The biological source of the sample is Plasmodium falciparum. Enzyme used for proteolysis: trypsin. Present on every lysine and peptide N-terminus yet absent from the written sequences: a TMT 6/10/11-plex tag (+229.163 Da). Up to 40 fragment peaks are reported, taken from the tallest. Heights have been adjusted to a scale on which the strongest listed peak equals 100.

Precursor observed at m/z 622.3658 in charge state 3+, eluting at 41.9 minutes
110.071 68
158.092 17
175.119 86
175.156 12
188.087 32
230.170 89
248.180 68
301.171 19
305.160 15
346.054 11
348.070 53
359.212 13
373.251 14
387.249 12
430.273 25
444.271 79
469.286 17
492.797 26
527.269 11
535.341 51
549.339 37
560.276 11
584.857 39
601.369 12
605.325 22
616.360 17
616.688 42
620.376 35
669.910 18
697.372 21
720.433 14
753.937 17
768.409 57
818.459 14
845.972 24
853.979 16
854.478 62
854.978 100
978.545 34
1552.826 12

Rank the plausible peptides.
EGKNPIAAVTHNR
Est. probability: 0.99
Other candidates: nothing close

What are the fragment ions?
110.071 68 immonium H
158.092 17 y1-NH3+
175.119 86 y1+
175.156 12 none
188.087 32 none
230.170 89 whole tag
248.180 68 none
301.171 19 none
305.160 15 y5-NH3++
346.054 11 none
348.070 53 none
359.212 13 b1+
373.251 14 none
387.249 12 b3++
430.273 25 none
444.271 79 b4++
469.286 17 none
492.797 26 b5++
527.269 11 y4+
535.341 51 none
549.339 37 b6++
560.276 11 none
584.857 39 b7++
601.369 12 none
605.325 22 none
616.360 17 precursor-H2O+++
616.688 42 precursor-NH3+++
620.376 35 b8++
669.910 18 b9++
697.372 21 y6+
720.433 14 b10++
753.937 17 y12++
768.409 57 y7+
818.459 14 none
845.972 24 none
853.979 16 none
854.478 62 none
854.978 100 none
978.545 34 y9+
1552.826 12 none